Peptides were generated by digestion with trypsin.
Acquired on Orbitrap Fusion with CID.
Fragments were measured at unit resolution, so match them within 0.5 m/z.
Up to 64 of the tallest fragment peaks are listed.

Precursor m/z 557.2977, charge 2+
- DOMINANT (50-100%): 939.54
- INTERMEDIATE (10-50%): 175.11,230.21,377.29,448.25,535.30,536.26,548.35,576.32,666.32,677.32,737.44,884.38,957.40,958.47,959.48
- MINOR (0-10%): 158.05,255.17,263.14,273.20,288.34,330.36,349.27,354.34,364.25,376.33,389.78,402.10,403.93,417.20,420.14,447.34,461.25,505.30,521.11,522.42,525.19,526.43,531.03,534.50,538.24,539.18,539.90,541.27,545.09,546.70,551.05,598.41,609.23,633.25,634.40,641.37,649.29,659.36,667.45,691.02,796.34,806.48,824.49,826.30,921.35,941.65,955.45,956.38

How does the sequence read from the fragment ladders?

Precursor at m/z 557.2977 and 2+, hence neutral mass 1112.581 Da.

The y ladder begins at 19.018 (water plus a proton) and is read from the C-terminus:
y1 175.11: +156.09 = R
y? 538.24: +363.13 = a gap of unknown composition
y? 609.23: +70.99 = A
y? 666.32: +57.09 = G
y? 737.44: +71.12 = A
From the final y ion to the full peptide (MH+): 376.15 = F with the terminal +229.16

Starting from a proton (1.007), the b series reads from the N-terminus:
b1 377.29: +376.28 = F with the terminal +229.16
b2 448.25: +70.96 = A
b3 505.30: +57.05 = G
b4 576.32: +71.02 = A
b5 677.32: +101.00 = T
b6 824.49: +147.17 = F
b7 939.54: +115.05 = D
Subtract the last b ion from the whole peptide (MH+, less water): 156.04 = R

Match = [+229.1629]-FAGATFDR, mass (calc.) = 1112.582 Da.

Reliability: high
Peak annotations: y1+ (175.11); y2-NH3+ (273.20); a1+ (349.27); b1+ (377.29); b2+ (448.25); b3+ (505.30); y4+ (538.24); precursor-H2O++ (548.35); b4+ (576.32); y5+ (609.23); y6-NH3+ (649.29); b5-H2O+ (659.36); y6+ (666.32); y6+ isotope (667.45); b5+ (677.32); y7+ (737.44); b6-H2O+ (806.48); b6+ (824.49); b7+ (939.54)